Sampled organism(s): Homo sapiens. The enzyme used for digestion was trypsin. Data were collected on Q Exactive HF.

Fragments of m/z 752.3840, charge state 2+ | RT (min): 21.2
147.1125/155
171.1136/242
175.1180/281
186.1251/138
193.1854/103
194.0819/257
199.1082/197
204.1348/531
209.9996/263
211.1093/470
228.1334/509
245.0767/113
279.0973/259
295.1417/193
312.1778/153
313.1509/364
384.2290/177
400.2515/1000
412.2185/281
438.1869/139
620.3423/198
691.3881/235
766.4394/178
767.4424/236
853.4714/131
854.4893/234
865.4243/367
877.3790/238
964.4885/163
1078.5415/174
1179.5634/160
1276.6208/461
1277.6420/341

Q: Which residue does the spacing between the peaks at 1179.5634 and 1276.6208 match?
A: The match is proline (P): gap 97.0574, residue mass 97.0528.

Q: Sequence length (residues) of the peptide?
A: 14 residues in total.

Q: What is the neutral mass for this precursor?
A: Take the m/z, subtract 1.00728, multiply what remains by 2, and you get 1502.753 Da.

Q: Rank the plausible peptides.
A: VQPTNVC(pam)AGYPVGK
Chance of being right: 90%

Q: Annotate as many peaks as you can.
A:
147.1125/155 y1
171.1136/242 internal PT-CO
175.1180/281 n/a
186.1251/138 y2-H2O
193.1854/103 n/a
194.0819/257 n/a
199.1082/197 internal PT
204.1348/531 y2
209.9996/263 n/a
211.1093/470 b2-NH3
228.1334/509 b2
245.0767/113 n/a
279.0973/259 n/a
295.1417/193 internal PTN-H2O
312.1778/153 n/a
313.1509/364 internal PTN
384.2290/177 n/a
400.2515/1000 y4
412.2185/281 internal PTNV
438.1869/139 n/a
620.3423/198 y6
691.3881/235 y7
766.4394/178 n/a
767.4424/236 n/a
853.4714/131 n/a
854.4893/234 n/a
865.4243/367 y8
877.3790/238 n/a
964.4885/163 y9
1078.5415/174 y10
1179.5634/160 y11
1276.6208/461 y12
1277.6420/341 n/a

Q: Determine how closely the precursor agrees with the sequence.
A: Error in ppm: -1.1 (calculated m/z 752.3849).

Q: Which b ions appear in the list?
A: b2.